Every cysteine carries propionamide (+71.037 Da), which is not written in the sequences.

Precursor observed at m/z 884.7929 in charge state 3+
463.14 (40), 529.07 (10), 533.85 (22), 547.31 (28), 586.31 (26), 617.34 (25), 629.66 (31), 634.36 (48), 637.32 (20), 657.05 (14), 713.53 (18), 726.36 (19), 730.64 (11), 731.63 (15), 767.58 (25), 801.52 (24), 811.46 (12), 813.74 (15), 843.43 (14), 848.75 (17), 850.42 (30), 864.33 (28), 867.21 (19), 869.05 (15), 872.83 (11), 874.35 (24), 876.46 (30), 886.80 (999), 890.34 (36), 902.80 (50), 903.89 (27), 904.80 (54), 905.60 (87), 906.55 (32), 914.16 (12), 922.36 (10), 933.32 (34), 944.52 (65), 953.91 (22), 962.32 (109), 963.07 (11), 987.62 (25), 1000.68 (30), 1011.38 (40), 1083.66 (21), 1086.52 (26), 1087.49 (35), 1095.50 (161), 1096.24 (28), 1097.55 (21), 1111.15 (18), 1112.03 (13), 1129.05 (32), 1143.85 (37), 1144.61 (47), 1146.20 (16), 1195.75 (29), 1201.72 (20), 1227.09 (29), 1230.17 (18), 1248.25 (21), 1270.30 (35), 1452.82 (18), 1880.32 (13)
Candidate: ISDFPAVLAINKAM(ox)MEGTLSSLDGR
Match confidence: 45%
Could also be: ISDFPAVLAINKAMM(ox)EGTLSSLDGR [40%]
These differ only in where the modification sits.
Protein: Uncharacterized protein (CPZ25_000625, A0A4P9C3F6); Protein positions: 145-169; Precursor neutral mass: 2651.357 Da
Marked peaks for the leading candidate:
mz,ion
463.14,b4+
547.31,y5+
617.34,y6-NH3+
634.36,y6+
874.35,b16++
905.60,y9+ or y17++
944.52,b18-H2O++
962.32,y18++
1095.50,y21++
1144.61,b22-H2O++
1270.30,y24++

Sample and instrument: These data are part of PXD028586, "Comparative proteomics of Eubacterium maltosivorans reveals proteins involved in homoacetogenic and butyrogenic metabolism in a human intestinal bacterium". Sample source (organism): Eubacterium maltosivorans. The sample: material: cells; time: late exponential phase. Cleaved with trypsin. Recorded with CID fragmentation (instrument: LTQ Orbitrap). Fragments were measured at unit resolution, so match them within 0.5 m/z.